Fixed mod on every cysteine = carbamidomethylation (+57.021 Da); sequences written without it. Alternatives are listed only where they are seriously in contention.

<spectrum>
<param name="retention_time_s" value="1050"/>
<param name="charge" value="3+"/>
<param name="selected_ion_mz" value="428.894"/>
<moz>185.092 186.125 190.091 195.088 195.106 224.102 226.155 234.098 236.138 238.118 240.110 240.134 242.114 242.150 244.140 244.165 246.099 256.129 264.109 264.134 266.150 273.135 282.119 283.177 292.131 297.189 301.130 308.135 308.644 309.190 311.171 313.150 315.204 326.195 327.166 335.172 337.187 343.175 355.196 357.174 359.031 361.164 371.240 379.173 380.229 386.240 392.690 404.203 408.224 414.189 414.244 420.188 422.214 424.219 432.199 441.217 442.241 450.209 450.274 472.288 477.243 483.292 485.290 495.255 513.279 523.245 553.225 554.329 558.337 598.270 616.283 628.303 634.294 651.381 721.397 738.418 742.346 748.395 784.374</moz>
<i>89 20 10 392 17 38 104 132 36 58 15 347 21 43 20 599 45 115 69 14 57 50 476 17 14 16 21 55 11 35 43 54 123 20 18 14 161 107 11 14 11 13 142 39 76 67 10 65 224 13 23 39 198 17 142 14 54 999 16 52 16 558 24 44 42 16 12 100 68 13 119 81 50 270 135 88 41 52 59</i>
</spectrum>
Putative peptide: HGSPAPSPAPAAPK, almost certain
Modifications: none | Bond coverage: 11 of 13 | Protein: Mkiaa0324 protein-like protein (LMXM_36_5820, E9AU16) | Location: 412-425 | Taxon: Leishmania mexicana
Peak labels:
185.092 → internal-SP
190.091 → b4(2+)
195.088 → b2
224.102 → internal-GSP-H2O
226.155 → y2-H2O
238.118 → internal-SPA-H2O
240.134 → internal-APA
242.114 → internal-GSP
242.150 → y5(2+)
244.165 → y2
256.129 → internal-SPA
264.109 → b3-H2O
266.150 → internal-PAP
282.119 → b3
308.644 → b7-H2O(2+)
311.171 → internal-APAA
313.150 → internal-GSPA
315.204 → y3
326.195 → y7(2+)
337.187 → internal-PAPA
357.174 → b8-H2O(2+)
361.164 → b4-H2O
379.173 → b4
386.240 → y4
392.690 → b9-H2O(2+)
408.224 → internal-PAPAA
422.214 → a5
432.199 → b5-H2O
441.217 → b10-H2O(2+)
450.209 → b5
483.292 → y5
554.329 → y6
616.283 → b7-H2O
634.294 → b7
651.381 → y7
738.418 → y8
784.374 → b9-H2O

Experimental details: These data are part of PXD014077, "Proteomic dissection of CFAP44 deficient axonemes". The material is from Leishmania mexicana MHOM/GT/2001/U1103. Recorded for this sample: strain: MHOM/GT/2001/U1103 Cas9 T7; material: flagellar skeletons (axonemes) of promastigotes; genotype: parental (Cas9 T7); extract: detergent- and salt-insoluble flagellar skeleton fraction. The digest was prepared with trypsin. MS instrument: Q Exactive | fragmentation: HCD.